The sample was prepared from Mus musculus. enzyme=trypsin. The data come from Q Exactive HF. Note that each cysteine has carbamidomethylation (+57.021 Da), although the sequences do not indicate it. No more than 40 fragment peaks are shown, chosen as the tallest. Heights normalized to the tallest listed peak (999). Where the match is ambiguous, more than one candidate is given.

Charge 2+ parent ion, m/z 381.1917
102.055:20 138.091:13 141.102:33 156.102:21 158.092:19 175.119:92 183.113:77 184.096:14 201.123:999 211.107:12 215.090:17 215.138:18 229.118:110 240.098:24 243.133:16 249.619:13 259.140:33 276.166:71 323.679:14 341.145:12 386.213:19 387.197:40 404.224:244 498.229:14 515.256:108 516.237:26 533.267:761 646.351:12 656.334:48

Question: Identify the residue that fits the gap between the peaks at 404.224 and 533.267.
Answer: Taking the difference yields 129.043, in agreement with glutamate (E), residue mass 129.043.

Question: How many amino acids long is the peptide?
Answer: 7 residues long.

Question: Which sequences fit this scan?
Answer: {"DLETGAR": 0.99}

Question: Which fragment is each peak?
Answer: 175.119 [y1+]; 404.224 [y4+]; 533.267 [y5+]; 646.351 [y6+]; 323.679 [y6++]; 229.118 [b2+]; 158.092 [y1-NH3+]; 386.213 [y4-H2O+]; 387.197 [y4-NH3+]; 515.256 [y5-H2O+]; 211.107 [b2-H2O+]; 201.123 [a2+]; 215.138 [int. LE-CO]; 243.133 [int. LE]; 102.055 [Imm-E]

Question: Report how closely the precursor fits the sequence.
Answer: Since the calculated m/z is 381.1930, the error works out to -3.5 ppm.

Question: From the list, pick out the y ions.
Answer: y1, y4, y5 and y6.

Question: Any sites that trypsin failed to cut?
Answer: No.

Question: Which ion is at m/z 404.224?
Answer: That peak, m/z 404.224, is y4+: the last 4 residues (TGAR), charge 1+.